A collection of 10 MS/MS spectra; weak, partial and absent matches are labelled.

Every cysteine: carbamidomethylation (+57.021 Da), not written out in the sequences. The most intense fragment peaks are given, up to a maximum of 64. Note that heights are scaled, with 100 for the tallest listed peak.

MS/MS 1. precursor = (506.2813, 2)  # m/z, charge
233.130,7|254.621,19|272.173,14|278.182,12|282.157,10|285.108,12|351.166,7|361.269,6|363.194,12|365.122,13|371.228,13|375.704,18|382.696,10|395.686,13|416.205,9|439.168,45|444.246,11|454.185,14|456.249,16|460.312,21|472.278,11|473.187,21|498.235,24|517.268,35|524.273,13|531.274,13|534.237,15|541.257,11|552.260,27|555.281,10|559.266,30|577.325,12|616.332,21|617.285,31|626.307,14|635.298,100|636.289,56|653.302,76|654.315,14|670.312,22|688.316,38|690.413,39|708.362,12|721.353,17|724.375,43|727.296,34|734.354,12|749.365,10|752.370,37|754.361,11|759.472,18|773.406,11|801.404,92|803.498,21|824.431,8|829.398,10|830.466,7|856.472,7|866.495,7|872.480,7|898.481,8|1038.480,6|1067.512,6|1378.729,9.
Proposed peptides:
* HDWLTVLK, moderate, 70%
Fragment matches:
ion	m/z
y4	460.312
y6	759.472
b3	439.168
b4	552.260
b5	653.302
b6	752.370
b5-H2O	635.298
b6-H2O	734.354
a6	724.375

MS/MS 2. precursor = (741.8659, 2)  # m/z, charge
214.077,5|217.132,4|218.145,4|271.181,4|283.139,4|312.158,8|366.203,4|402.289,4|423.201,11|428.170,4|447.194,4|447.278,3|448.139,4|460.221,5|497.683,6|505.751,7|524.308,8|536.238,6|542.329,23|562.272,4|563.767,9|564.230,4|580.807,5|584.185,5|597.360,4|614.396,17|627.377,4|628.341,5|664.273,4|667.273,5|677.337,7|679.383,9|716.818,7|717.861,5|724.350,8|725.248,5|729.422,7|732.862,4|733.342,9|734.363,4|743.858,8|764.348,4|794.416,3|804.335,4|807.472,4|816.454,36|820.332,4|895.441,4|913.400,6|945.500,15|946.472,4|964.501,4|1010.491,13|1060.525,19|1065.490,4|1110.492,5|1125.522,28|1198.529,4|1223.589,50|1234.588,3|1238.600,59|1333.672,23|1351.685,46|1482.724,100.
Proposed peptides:
* MKYDESDNVLIR, very high, 98%
Precursor error: -0.8 ppm
Share of listed intensity explained: 48%
Residues the ladder does not order: N8-R12
Fragment matches:
ion	m/z
y5	614.396
y6	729.422
y7	816.454
y8	945.500
y9	1060.525
y10	1223.589
y11	1351.685
b3	423.201
b5	667.273
y11-H2O	1333.672
precursor-H2O++	732.862
precursor	1482.724

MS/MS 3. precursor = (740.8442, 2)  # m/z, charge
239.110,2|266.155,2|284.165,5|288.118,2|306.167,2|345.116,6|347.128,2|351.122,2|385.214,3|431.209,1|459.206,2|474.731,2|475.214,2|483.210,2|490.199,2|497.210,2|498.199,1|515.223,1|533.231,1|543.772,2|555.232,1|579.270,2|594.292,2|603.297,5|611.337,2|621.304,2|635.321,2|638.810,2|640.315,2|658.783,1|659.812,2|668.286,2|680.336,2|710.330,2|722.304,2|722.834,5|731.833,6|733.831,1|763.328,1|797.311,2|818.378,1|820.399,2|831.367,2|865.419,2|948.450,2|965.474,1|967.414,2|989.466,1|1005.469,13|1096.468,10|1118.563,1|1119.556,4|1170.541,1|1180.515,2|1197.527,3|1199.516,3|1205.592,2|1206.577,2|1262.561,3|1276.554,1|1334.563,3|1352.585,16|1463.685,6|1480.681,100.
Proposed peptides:
* TFSERNTMETHK, moderate, 65%
Fragment matches:
ion	m/z
y2	284.165
y3	385.214
b5	621.304
b8	967.414
b9	1096.468
b10	1197.527
b11	1334.563
b5-H2O	603.297
b7-H2O	818.378
b8-H2O++	475.214
b10-NH3	1180.515
b11-H2O++	658.783
precursor-H2O++	731.833
precursor	1480.681

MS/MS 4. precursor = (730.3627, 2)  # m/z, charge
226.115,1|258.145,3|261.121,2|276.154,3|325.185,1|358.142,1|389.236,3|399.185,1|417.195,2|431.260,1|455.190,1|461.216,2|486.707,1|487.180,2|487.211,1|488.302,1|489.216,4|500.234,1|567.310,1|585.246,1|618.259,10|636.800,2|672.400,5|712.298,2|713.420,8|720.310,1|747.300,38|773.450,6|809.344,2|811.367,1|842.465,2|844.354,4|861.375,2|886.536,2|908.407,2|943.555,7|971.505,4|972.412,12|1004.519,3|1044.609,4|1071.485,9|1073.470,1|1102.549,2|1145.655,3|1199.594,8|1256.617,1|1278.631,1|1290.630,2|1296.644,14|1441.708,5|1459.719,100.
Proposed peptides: none found

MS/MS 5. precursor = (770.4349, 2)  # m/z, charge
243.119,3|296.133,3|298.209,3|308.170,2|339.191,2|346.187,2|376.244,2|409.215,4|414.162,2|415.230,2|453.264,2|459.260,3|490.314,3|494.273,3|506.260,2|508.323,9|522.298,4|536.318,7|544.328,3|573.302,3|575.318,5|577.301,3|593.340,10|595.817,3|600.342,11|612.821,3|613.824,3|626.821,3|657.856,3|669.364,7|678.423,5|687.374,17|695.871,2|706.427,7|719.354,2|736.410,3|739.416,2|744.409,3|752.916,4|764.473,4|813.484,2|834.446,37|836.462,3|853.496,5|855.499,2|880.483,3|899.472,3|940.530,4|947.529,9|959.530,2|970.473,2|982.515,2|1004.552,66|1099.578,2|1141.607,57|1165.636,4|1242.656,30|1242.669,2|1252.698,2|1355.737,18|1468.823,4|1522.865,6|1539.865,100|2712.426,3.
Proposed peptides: none found

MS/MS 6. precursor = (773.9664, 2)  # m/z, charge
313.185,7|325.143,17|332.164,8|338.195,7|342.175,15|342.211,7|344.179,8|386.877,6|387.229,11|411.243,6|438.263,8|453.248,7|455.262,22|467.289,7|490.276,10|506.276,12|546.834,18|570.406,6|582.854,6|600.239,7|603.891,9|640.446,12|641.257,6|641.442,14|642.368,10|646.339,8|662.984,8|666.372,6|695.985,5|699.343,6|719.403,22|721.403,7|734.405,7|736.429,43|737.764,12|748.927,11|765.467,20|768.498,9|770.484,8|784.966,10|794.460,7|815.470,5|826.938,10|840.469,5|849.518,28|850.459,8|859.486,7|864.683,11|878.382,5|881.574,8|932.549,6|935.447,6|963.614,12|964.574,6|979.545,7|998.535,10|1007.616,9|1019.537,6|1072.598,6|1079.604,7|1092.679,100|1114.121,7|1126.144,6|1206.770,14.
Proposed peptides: no confident match

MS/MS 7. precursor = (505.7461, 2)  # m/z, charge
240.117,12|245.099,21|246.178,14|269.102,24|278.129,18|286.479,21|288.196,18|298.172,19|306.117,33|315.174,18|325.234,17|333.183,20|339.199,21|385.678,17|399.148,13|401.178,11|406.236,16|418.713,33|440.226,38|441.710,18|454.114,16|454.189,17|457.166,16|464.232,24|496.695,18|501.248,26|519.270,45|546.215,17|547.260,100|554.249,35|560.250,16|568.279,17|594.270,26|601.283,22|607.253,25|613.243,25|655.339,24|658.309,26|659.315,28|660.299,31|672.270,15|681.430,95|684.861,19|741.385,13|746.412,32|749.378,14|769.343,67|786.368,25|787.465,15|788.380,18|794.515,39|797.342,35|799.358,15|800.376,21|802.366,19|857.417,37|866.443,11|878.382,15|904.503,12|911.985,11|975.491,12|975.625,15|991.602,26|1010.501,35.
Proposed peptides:
* [Gln->pyro-Glu]-QLQGHMWK, low, 55%
Fragment matches:
ion	m/z
y3	464.232
y4	601.283
y5	658.309
y6	786.368
b5	547.260
y6-NH3	769.343

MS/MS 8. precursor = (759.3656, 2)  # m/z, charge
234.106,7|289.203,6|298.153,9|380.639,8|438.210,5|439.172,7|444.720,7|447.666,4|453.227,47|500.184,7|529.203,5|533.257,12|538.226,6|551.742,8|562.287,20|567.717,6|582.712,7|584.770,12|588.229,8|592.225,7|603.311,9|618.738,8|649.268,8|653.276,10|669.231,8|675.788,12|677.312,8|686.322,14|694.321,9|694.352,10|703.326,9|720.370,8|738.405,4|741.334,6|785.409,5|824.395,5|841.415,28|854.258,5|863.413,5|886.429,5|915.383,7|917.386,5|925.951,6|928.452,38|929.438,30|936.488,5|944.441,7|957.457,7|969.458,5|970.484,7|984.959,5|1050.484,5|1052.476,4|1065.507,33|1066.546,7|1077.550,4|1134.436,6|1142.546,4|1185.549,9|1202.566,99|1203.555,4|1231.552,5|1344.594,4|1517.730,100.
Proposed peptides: unassigned

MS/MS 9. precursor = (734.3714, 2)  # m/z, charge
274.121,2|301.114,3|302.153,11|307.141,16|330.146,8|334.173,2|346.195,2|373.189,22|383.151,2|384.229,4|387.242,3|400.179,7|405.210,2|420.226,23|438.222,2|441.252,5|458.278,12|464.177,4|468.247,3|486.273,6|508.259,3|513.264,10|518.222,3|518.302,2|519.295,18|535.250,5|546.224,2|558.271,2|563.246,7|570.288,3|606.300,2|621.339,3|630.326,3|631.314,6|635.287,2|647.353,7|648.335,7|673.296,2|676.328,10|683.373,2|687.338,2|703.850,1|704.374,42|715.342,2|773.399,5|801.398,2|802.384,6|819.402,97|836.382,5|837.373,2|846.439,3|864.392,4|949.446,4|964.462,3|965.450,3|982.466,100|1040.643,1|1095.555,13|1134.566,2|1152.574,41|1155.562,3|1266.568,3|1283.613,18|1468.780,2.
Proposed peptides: no peptide assigned

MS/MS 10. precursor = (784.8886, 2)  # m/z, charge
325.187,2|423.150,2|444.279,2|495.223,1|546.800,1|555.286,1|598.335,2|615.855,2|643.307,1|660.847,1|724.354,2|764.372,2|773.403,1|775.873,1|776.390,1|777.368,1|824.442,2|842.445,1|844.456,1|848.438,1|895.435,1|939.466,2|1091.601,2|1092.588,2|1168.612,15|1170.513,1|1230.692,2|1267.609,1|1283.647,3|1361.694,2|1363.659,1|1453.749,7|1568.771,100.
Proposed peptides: no reliable match

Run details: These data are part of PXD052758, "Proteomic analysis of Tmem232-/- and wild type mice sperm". The specimen is from Mus musculus. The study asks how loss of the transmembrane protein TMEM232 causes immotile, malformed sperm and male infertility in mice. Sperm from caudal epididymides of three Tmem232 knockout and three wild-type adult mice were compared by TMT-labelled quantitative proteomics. For digestion, trypsin was used. Which instrument? timsTOF Pro. Fragment peaks have been charge-reduced to 1+ wherever their charge could be determined.